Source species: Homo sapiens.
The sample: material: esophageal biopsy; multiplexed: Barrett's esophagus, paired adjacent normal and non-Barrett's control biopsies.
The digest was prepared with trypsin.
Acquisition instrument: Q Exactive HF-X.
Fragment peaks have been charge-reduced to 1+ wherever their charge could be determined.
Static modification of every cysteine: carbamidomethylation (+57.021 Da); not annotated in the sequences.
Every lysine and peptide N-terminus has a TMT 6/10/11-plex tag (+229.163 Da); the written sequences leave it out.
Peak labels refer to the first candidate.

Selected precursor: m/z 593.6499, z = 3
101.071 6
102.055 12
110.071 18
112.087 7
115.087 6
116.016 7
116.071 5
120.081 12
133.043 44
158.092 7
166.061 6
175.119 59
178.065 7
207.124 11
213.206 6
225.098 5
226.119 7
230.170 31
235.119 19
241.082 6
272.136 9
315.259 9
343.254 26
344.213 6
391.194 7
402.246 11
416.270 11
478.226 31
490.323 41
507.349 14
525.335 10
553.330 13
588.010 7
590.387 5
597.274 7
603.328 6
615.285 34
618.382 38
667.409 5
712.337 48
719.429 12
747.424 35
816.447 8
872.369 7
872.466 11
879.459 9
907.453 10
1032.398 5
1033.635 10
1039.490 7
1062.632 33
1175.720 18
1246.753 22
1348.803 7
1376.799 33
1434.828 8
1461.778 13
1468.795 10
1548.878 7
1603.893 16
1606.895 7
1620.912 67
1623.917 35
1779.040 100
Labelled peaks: 175.12: y1 +R | 872.47: y8 | 416.27: b2 +VS | 553.33: b3 +H | 158.09: y1-NH3 | 525.34: a3 | 101.07: imm. Q | 102.06: imm. E | 110.07: imm. H | 112.09: imm. R-NH3 | 230.17: tag ion
Candidate: VSHPQEPMLTASPR
Posterior probability: 50%
Also possible: LDREERDAYNLR [10%]; anything else [40%]
More than one peptide fits the precursor and some of the fragments.